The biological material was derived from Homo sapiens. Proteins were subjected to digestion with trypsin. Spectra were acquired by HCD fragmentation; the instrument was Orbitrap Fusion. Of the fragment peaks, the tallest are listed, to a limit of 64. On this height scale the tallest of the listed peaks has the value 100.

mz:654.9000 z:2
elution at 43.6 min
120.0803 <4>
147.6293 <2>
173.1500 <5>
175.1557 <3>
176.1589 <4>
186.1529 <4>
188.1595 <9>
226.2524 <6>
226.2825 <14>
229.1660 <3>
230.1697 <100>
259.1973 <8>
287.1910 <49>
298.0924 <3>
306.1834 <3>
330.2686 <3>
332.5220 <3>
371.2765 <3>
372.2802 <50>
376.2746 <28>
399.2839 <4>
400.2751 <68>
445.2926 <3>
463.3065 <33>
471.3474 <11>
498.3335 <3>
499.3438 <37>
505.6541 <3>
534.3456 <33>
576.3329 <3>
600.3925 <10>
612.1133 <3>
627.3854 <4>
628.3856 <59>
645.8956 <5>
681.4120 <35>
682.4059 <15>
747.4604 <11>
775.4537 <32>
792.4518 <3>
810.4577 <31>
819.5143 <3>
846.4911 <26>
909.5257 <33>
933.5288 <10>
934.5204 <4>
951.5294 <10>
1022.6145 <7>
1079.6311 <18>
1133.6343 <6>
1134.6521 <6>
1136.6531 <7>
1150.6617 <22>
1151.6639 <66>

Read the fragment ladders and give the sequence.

The uncharged mass of the precursor at m/z 654.9000 (2+) is 1307.785 Da.

Take water plus a proton (19.018) as the start and read the y series from the C-terminus:
y1 376.2746: +357.2568 = K(+229.16)
y2 463.3065: +87.0319 = S
y3 534.3456: +71.0391 = A
y4 681.4120: +147.0664 = F
y5 810.4577: +129.0457 = E
y6 909.5257: +99.0680 = V
y7 1022.6145: +113.0888 = L/I
Beyond the last y ion, up to the whole peptide (MH+): 286.18 = G with the terminal +229.16

We read the b series from the N-terminus, starting from a proton (1.007):
b1 287.1910: +286.1837 = G with the terminal +229.16
b2 400.2751: +113.0841 = L/I
b3 499.3438: +99.0687 = V
b4 628.3856: +129.0418 = E
b5 775.4537: +147.0681 = F
b6 846.4911: +71.0374 = A
b7 933.5288: +87.0377 = S
How far from the last b ion to MH+ minus water? 357.25 = K(+229.16)

Sequence matched: [+229.1629]-GIVEFASK[+229.1629] (theoretical mass 1307.785 Da). These steps cannot tell L from I.

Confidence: 99%
Fragment annotation:
376.27	y1
463.31	y2
534.35	y3
681.41	y4
810.46	y5
909.53	y6
1022.61	y7
287.19	b1
400.28	b2
499.34	b3
628.39	b4
775.45	b5
846.49	b6
933.53	b7
445.29	y2-H2O
792.45	y5-H2O
259.20	a1
372.28	a2
471.35	a3
600.39	a4
747.46	a5
645.90	parent-H2O(2+)
120.08	imm F
230.17	intact tag